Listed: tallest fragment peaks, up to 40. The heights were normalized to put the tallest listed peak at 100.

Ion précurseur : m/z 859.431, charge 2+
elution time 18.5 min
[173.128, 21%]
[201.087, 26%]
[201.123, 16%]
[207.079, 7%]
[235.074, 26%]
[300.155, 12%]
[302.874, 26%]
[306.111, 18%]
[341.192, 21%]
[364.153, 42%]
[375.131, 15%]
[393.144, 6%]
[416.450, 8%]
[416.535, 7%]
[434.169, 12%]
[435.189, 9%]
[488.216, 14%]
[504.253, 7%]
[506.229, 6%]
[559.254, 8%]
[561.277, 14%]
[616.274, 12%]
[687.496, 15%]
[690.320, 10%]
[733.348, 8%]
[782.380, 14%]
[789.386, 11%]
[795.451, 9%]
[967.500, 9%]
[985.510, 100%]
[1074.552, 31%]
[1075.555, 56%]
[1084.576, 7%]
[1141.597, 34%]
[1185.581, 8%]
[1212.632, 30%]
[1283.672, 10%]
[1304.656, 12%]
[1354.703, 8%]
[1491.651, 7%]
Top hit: SIM(diox)AAAGVPVVEGYHGK (0.90)
Molecular formula: C75H120N20O24S
Theoretical neutral mass: 1716.8505 Da
Bond coverage: 12 of 16
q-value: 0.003
Source protein: Methylcrotonoyl-CoA carboxylase subunit alpha, mitochondrial (Mccc1, Q99MR8)
Protein positions: 164-180
Species: Mus musculus
Neutral mass: 1716.847 Da
Order not shown by the fragments: S1-I2, P9-V10, H15-K17
Assigned peaks: {"a2": 173.128, "b2": 201.123, "internal M(diox)A-CO": 207.079, "internal M(diox)A": 235.074, "internal M(diox)AA": 306.111, "y3": 341.192, "b3": 364.153, "b4": 435.189, "b5-H2O": 488.216, "y4": 504.253, "b5": 506.229, "b6-H2O": 559.254, "y5": 561.277, "b7-H2O": 616.274, "y6": 690.320, "b8": 733.348, "y7": 789.386, "y9-H2O": 967.500, "y9": 985.510, "y10": 1084.576, "y11": 1141.597, "y12": 1212.632, "y13": 1283.672, "y14": 1354.703}

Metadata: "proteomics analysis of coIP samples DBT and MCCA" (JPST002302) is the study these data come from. This one is from Mus musculus. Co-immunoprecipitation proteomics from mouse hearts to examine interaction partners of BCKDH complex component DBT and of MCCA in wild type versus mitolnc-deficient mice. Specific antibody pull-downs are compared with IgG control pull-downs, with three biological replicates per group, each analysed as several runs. The proteins were cleaved with trypsin. The fragmentation method was HCD, and the measurements were made on Q Exactive.